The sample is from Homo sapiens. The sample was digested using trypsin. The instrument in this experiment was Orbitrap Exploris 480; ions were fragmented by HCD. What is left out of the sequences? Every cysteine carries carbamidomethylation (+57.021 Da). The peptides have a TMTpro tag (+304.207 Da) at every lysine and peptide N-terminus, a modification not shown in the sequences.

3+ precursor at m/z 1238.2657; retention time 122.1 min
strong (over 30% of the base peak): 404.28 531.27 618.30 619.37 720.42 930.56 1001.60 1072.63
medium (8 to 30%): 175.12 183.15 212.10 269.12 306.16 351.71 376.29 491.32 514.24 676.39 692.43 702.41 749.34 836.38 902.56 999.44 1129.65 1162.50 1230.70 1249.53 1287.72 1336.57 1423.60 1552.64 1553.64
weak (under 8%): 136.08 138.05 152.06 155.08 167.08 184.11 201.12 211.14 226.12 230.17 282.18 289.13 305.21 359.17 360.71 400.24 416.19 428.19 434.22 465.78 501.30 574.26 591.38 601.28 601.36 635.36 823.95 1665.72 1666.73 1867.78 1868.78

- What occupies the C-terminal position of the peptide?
  Arginine, written R.

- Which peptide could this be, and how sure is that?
  #1 VSQTPIAAGTGPNFSLSDLESSSYYSMSPGAMR | 0.99

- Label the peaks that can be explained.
  imm Y (136.08); int(GP) (155.08); y1 (175.12); int(PI-CO) (183.15); int(PN-CO) (184.11); int(SL) (201.12); int(PI) (211.14); int(PN) (212.10); int(PGA) (226.12); int(GPN) (269.12); int(PIA) (282.18); y2-NH3 (289.13); tag ion (305.21); y2 (306.16); int(PNF) (359.17); a1 (376.29); b1 (404.28); int(GPNF) (416.19); y4 (434.22); b2 (491.32); y5-NH3 (514.24); y5 (531.27); a3 (591.38); y6-NH3 (601.28); b3-H2O (601.36); y6 (618.30); b3 (619.37); a4 (692.43); b4-H2O (702.41); b4 (720.42); y7 (749.34); y8 (836.38); a6 (902.56); b6 (930.56); y9 (999.44); b7 (1001.60); b8 (1072.63); b9 (1129.65); y10 (1162.50); b10 (1230.70); y11 (1249.53); b11 (1287.72); y12 (1336.57); y13 (1423.60); y14 (1552.64); y14 isotope (1553.64); y15 (1665.72); y15 isotope (1666.73); y17 (1867.78); y17 isotope (1868.78)

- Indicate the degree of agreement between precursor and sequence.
  Against the calculated m/z of 1238.2646, the error is +0.8 ppm.

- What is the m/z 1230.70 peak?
  You are looking at b10 at m/z 1230.70, which corresponds to the first 10 residues (VSQTPIAAGT), charge 1+.

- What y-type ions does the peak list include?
  y1, y2, y4, y5, y6, y7, y8, y9, y10, y11, y12, y13, y14, y15 and y17.

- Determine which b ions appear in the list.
  b1, b2, b3, b4, b6, b7, b8, b9, b10 and b11.